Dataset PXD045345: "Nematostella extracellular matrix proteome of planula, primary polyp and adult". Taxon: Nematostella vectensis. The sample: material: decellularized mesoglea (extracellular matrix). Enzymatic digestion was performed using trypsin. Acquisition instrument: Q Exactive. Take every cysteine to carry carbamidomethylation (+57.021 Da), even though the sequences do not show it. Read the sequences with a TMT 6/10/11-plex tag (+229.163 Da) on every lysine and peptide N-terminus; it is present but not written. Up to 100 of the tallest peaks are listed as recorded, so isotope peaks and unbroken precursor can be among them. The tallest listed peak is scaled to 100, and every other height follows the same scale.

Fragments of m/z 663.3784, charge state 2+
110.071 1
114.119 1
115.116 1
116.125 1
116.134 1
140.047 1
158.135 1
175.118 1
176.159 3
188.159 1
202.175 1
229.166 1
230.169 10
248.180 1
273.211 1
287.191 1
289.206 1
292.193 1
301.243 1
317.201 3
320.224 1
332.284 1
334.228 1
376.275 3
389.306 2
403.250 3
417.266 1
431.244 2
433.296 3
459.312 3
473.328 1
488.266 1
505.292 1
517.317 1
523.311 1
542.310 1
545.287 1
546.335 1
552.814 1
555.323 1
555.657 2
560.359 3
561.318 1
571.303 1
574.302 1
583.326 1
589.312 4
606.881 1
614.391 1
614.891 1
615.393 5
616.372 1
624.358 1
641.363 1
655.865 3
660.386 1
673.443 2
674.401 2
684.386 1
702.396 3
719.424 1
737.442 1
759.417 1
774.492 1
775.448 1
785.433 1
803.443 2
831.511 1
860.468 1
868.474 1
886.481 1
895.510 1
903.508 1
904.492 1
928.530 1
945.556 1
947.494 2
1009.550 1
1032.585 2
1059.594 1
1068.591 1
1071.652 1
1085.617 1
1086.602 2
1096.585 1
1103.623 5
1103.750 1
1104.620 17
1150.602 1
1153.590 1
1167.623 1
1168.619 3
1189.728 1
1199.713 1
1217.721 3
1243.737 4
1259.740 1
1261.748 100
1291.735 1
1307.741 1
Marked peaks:
mz,ion
376.275,y1 +K
523.311,y2 +M(ox)
624.358,y3 +T
737.442,y4 +I
895.510,y6 +GT
1009.550,y7 +N
317.201,b1 +S
431.244,b2 +N
488.266,b3 +G
589.312,b4 +T
702.396,b5 +I
803.443,b6 +T
459.312,y2-64
560.359,y3-64
673.443,y4-64
719.424,y4-18
774.492,y5-64
831.511,y6-64
945.556,y7-64
571.303,b4-18
684.386,b5-18
785.433,b6-18
886.481,b7-64
289.206,a1
403.250,a2
561.318,a4
674.401,a5
775.448,a6
230.169,cleaved tag
Best candidate: SNGTITM(ox)K
Confidence: fairly high
Runners-up: nothing close
Formula: C50[13C]8H102N12[15N]2O18S; Calculated monoisotopic mass: 1324.7426 Da; Precursor error: -0.3 ppm; Share of listed intensity explained: 22%; Bond coverage: 7 of 7; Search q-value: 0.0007; Neutral mass: 1324.742 Da